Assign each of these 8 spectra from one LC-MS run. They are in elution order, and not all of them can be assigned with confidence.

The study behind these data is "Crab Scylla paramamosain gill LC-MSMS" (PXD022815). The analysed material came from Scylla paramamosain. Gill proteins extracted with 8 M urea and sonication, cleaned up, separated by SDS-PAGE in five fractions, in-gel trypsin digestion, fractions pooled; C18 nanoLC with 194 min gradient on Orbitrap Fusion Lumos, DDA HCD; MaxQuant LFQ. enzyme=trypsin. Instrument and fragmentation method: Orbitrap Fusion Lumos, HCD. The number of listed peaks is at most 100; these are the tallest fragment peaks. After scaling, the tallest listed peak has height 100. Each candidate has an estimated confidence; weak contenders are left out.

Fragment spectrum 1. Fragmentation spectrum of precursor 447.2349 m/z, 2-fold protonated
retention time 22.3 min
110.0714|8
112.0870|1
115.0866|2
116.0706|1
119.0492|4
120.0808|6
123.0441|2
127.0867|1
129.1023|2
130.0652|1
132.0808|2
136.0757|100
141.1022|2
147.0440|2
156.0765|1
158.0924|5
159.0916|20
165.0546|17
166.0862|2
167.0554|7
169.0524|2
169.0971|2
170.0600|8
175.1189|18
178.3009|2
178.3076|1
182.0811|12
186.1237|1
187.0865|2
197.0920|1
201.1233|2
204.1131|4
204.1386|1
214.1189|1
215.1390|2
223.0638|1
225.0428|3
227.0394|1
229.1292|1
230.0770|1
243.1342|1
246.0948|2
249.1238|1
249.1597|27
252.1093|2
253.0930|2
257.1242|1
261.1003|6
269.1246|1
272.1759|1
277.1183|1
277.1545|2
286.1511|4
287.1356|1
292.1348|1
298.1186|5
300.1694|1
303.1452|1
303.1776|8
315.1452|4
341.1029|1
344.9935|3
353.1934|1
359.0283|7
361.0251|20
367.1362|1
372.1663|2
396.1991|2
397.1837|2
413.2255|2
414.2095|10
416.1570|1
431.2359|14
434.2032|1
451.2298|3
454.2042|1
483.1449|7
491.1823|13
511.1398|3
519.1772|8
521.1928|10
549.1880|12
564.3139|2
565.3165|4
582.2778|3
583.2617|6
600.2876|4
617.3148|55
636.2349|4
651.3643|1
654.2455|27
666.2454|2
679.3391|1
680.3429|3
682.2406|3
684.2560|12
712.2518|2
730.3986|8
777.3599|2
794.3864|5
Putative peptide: YIWQGAR, high
Explained intensity: 48%
What each peak is:
m/z 136.0757: imm. Y
m/z 617.3148: y5
m/z 249.1597: a2
m/z 159.0916: imm. W
m/z 175.1189: y1
m/z 431.2359: y4
m/z 414.2095: y4-NH3
m/z 303.1776: y3
m/z 730.3986: y6
m/z 158.0924: y1-NH3
m/z 600.2876: y5-NH3
m/z 315.1452: int WQ
m/z 286.1511: y3-NH3
m/z 372.1663: int WQG
m/z 413.2255: y4-H2O
m/z 277.1545: b2
m/z 112.0870: imm. R-NH3
m/z 229.1292: y2-NH3
m/z 300.1694: int IW
m/z 257.1242: int QGA
m/z 272.1759: int IW-CO

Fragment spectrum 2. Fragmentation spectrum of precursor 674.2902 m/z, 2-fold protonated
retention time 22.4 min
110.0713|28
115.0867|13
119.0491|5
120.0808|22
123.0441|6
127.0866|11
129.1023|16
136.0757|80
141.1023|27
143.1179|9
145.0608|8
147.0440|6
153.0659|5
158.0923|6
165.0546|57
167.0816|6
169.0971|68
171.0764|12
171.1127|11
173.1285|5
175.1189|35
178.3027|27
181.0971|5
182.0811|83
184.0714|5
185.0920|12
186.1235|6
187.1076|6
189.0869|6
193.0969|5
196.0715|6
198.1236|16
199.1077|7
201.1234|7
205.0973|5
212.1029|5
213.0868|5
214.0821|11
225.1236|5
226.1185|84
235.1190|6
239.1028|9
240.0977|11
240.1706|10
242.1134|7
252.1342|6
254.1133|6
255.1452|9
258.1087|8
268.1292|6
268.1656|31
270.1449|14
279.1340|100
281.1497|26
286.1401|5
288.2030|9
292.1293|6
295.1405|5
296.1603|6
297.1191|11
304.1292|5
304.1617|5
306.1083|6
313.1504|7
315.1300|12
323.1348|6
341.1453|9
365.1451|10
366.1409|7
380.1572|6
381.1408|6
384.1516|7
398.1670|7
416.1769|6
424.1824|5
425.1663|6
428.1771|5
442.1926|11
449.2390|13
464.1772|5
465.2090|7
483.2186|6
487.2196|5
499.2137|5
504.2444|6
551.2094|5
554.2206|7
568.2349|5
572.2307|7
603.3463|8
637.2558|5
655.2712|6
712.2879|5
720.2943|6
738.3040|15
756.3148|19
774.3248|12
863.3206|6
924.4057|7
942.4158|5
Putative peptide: not identified

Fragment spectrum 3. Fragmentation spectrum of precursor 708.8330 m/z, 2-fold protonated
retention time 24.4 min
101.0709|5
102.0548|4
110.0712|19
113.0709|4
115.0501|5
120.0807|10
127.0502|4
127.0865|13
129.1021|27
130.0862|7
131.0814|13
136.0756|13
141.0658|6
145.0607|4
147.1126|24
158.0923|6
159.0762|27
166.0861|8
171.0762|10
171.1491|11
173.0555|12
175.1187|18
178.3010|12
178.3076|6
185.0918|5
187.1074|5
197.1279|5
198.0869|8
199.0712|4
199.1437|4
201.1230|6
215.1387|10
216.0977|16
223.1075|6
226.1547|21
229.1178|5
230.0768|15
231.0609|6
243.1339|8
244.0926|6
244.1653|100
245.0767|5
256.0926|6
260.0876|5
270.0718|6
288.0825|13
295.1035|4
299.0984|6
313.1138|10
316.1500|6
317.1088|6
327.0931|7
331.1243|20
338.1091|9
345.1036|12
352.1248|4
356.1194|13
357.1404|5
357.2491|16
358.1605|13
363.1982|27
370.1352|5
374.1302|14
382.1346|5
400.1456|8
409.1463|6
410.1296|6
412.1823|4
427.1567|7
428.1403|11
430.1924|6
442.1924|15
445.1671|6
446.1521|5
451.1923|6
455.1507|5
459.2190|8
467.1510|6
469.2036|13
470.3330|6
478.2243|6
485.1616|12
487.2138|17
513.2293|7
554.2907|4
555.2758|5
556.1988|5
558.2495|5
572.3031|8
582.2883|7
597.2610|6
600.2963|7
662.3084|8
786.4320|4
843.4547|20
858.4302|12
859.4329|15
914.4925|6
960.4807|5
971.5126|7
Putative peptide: TGGDDGAGGGSDLLPK, very high
Explained intensity: 43%
What each peak is:
m/z 244.1653: y2
m/z 159.0762: b2
m/z 129.1021: y1-H2O
m/z 147.1126: y1
m/z 226.1547: y2-H2O
m/z 331.1243: b4
m/z 843.4547: y9
m/z 357.2491: y3
m/z 216.0977: b3
m/z 230.0768: int GGD
m/z 131.0814: a2
m/z 288.0825: int GDD
m/z 485.1616: b6-H2O
m/z 345.1036: int GGDD
m/z 428.1403: b5-H2O
m/z 313.1138: b4-H2O
m/z 198.0869: b3-H2O
m/z 971.5126: y11
m/z 130.0862: y1-NH3
m/z 316.1500: int SDL
m/z 317.1088: int GGSD
m/z 470.3330: y4
m/z 244.0926: int DGA
m/z 141.0658: b2-H2O
m/z 914.4925: y10
m/z 556.1988: b7-H2O
m/z 260.0876: int GSD
m/z 446.1521: b5
m/z 786.4320: y8

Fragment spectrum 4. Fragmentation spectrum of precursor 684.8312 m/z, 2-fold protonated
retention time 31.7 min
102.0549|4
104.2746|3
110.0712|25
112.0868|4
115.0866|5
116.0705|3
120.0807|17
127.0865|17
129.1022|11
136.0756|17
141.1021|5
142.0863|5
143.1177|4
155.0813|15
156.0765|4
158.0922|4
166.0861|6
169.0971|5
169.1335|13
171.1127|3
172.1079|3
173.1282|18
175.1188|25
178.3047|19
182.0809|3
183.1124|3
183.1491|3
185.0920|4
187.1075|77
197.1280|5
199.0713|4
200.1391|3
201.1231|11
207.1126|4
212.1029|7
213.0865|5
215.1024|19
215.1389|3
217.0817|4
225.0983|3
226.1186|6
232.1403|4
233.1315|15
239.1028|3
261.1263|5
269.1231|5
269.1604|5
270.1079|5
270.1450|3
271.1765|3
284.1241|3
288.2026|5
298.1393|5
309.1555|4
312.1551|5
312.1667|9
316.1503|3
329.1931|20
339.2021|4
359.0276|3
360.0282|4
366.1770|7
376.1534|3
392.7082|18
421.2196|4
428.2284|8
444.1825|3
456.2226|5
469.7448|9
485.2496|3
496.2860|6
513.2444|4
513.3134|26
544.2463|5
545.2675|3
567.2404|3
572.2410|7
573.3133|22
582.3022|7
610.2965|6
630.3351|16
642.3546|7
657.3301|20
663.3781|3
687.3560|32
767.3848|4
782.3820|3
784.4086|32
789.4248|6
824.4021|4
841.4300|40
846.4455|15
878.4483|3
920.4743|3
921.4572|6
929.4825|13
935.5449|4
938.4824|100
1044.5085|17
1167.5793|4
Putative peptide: DVTDPGPGGPFPGR, very high
Explained intensity: 60%
What each peak is:
m/z 938.4824: y10
m/z 187.1075: a2
m/z 841.4300: y9
m/z 784.4086: y8
m/z 687.3560: y7
m/z 175.1188: y1
m/z 573.3133: y5
m/z 329.1931: y3
m/z 215.1024: b2
m/z 173.1282: int VT-CO
m/z 392.7082: y8 2+
m/z 127.0865: int PG-CO
m/z 120.0807: imm. F
m/z 630.3351: y6
m/z 155.0813: int PG
m/z 201.1231: int VT
m/z 312.1667: y3-NH3
m/z 469.7448: y10 2+
m/z 212.1029: int GPG
m/z 366.1770: int PGPGG
m/z 921.4572: y10-NH3
m/z 456.2226: int PGGPF
m/z 213.0865: int DP
m/z 298.1393: b3-H2O
m/z 269.1231: int GPGG
m/z 270.1079: int DPG
m/z 309.1555: int PGPG
m/z 232.1403: y2
m/z 199.0713: int TD-H2O
m/z 421.2196: y9 2+
m/z 824.4021: y9-NH3
m/z 158.0922: y1-NH3
m/z 767.3848: y8-NH3
m/z 185.0920: int DP-CO
m/z 112.0868: imm. R-NH3
m/z 217.0817: int TD
m/z 183.1124: int VT-H2O
m/z 567.2404: b6-H2O
m/z 316.1503: b3

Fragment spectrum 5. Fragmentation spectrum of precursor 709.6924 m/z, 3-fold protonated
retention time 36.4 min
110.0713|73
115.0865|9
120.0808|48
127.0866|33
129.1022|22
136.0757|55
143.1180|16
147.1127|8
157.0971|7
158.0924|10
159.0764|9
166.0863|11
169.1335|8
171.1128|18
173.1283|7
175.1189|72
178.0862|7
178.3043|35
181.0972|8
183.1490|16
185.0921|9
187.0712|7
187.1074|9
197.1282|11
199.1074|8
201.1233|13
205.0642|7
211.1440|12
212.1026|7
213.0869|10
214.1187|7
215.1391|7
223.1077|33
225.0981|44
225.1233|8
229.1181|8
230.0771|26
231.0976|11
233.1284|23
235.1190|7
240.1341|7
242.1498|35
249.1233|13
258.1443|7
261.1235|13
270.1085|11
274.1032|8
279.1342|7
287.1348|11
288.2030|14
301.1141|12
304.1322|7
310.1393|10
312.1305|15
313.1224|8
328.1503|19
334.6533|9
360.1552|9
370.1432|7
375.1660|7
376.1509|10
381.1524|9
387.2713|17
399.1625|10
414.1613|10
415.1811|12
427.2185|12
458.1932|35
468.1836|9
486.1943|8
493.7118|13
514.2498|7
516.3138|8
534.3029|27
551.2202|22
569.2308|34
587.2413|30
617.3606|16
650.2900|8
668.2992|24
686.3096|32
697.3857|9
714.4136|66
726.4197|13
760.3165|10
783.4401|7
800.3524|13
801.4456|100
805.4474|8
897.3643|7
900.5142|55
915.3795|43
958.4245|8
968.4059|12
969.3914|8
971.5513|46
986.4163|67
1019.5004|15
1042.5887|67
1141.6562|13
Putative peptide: SHSSSTVNDAVAAVSPTEVLR, very high
Explained intensity: 68%
What each peak is:
m/z 801.4456: y7
m/z 110.0713: imm. H
m/z 175.1189: y1
m/z 1042.5887: y10
m/z 986.4163: b10
m/z 714.4136: y6
m/z 900.5142: y8
m/z 971.5513: y9
m/z 225.0981: b2
m/z 915.3795: b9
m/z 458.1932: b9 2+
m/z 242.1498: int AVA
m/z 569.2308: b6-H2O
m/z 686.3096: b7
m/z 587.2413: b6
m/z 230.0771: int ND
m/z 668.2992: b7-H2O
m/z 328.1503: int PTE
m/z 171.1128: int AV
m/z 387.2713: y3
m/z 143.1180: int AV-CO
m/z 617.3606: y5
m/z 312.1305: b3
m/z 288.2030: y2
m/z 201.1233: int TV
m/z 800.3524: b8
m/z 1141.6562: y11
m/z 493.7118: b10 2+
m/z 968.4059: b10-H2O
m/z 415.1811: int SPTE
m/z 301.1141: int NDA
m/z 427.2185: int PTEV
m/z 231.0976: int TE
m/z 158.0924: y1-NH3
m/z 310.1393: int PTE-H2O
m/z 399.1625: b4
m/z 213.0869: int TE-H2O
m/z 468.1836: b5-H2O
m/z 187.1074: int VS
m/z 185.0921: int SP
m/z 334.6533: b7-H2O 2+
m/z 697.3857: y6-NH3
m/z 159.0764: int DA-CO
m/z 381.1524: b4-H2O
m/z 199.1074: int PT
m/z 516.3138: y4
m/z 486.1943: b5
m/z 958.4245: a10
m/z 969.3914: b10-NH3
m/z 229.1181: int EV
m/z 181.0972: int PT-H2O
m/z 240.1341: int AVS-H2O
m/z 258.1443: int AVS
m/z 173.1283: int TV-CO
m/z 783.4401: y7-H2O
m/z 187.0712: int DA
m/z 897.3643: b9-H2O
m/z 157.0971: int SP-CO
m/z 214.1187: int VN

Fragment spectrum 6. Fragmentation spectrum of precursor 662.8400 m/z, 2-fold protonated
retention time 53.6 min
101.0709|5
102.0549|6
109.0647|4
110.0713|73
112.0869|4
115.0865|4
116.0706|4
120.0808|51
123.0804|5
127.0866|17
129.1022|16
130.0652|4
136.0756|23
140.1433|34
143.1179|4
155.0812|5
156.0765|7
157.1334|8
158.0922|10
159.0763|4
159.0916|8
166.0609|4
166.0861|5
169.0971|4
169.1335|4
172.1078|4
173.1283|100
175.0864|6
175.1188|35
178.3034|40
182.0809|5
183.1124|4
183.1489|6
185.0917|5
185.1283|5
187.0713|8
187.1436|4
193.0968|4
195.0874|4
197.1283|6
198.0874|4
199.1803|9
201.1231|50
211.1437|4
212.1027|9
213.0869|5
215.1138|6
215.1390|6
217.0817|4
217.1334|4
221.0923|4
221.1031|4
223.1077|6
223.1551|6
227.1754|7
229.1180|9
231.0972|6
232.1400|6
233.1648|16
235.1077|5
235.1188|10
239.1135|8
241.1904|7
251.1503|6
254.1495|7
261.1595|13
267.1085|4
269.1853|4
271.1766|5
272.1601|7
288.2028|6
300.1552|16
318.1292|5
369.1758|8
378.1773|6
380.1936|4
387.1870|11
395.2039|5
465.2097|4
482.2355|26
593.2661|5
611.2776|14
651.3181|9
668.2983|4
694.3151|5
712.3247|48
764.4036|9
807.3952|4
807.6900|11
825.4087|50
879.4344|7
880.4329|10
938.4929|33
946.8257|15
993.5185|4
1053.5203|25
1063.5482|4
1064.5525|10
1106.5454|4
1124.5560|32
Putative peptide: TVADSWKHQPR, low
What each peak is:
m/z 173.1283: a2
m/z 110.0713: imm. H
m/z 201.1231: b2
m/z 175.1188: y1
m/z 938.4929: y7
m/z 1124.5560: y9
m/z 387.1870: b4
m/z 158.0922: y1-NH3
m/z 369.1758: b4-H2O
m/z 159.0916: imm. W
m/z 272.1601: b3
m/z 254.1495: b3-H2O
m/z 101.0709: imm. Q
m/z 1106.5454: y9-H2O
m/z 183.1124: b2-H2O
m/z 112.0869: imm. R-NH3

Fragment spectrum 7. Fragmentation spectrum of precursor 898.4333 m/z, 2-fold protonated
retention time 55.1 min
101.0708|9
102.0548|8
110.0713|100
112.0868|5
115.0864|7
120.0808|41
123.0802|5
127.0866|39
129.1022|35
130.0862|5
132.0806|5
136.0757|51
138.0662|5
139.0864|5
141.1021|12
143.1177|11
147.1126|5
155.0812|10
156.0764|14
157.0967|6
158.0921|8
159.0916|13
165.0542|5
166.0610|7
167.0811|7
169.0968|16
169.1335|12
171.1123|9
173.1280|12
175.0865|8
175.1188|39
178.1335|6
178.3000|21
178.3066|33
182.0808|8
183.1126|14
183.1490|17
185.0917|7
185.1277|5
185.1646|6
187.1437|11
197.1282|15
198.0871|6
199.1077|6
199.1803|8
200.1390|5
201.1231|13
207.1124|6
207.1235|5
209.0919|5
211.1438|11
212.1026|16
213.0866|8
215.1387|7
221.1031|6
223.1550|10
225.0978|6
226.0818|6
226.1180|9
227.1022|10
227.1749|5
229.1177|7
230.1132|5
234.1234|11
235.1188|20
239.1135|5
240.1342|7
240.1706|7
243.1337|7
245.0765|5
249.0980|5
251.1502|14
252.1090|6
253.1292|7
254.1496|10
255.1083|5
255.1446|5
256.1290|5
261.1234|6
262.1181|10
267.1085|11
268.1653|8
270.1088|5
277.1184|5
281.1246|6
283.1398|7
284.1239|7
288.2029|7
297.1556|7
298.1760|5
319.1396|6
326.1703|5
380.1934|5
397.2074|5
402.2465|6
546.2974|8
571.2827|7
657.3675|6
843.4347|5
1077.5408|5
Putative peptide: no peptide assigned

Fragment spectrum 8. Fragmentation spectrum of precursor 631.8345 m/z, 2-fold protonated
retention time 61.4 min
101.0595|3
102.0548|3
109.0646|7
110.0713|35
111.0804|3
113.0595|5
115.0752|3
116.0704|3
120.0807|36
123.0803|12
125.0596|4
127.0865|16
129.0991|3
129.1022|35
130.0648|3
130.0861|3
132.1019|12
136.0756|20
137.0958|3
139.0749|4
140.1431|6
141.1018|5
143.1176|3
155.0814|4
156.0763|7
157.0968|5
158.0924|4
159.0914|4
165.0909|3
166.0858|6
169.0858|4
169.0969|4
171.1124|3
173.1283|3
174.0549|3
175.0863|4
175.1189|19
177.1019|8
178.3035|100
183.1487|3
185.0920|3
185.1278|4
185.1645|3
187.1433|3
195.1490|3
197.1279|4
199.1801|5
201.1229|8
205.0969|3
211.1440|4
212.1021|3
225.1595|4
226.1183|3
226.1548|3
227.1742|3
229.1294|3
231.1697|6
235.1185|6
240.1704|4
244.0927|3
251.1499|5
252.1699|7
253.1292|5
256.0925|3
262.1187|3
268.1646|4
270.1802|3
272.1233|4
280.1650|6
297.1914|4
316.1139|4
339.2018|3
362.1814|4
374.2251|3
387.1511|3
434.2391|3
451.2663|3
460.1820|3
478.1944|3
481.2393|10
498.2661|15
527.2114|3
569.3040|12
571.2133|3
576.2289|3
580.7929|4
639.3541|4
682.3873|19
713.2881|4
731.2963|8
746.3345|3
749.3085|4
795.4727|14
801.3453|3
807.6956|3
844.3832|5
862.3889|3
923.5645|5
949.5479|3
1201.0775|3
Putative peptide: unknown